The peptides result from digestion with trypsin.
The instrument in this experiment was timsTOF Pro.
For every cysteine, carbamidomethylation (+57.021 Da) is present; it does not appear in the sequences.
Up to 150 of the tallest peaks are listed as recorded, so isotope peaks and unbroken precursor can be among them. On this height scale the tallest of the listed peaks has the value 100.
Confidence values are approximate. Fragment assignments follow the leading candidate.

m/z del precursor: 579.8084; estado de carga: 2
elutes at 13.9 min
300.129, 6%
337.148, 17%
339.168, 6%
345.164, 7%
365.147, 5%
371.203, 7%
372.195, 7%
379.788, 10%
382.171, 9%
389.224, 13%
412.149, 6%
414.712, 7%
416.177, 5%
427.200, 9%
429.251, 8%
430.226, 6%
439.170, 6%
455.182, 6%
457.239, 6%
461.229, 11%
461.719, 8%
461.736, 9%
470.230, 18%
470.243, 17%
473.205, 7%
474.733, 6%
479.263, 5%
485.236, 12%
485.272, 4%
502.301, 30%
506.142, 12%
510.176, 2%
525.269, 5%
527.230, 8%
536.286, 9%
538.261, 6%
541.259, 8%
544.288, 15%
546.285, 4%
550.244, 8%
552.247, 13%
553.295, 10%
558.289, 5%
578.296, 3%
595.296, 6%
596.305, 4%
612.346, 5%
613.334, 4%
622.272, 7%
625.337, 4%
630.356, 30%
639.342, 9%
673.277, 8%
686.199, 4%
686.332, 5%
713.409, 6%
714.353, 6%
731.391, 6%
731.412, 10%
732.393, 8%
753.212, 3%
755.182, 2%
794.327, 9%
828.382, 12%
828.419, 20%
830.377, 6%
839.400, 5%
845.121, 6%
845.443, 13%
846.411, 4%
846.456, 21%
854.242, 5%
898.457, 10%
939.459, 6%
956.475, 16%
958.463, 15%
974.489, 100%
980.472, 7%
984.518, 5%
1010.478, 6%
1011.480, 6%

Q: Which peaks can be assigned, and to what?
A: {"974.489": "y(8)", "502.301": "y(4)", "630.356": "y(5)", "828.419": "y(7)-NH3", "956.475": "y(8)-H2O", "544.288": "y(9)++", "845.443": "y(7)", "731.412": "y(6)", "898.457": "b(8)", "372.195": "y(3)-NH3", "371.203": "y(3)-H2O", "414.712": "y(7)-NH3++", "457.239": "internal NTQI", "613.334": "y(5)-NH3", "485.272": "y(4)-NH3"}

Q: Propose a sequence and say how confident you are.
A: ALENTQIQNK (high, 99%)

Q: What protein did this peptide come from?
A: NADH-quinone oxidoreductase subunit C (nuoC, A0A1M5H5C4), residues 2 to 11.

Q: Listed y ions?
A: y4, y5, y6, y7, y8 and y9.

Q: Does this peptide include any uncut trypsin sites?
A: Zero missed sites.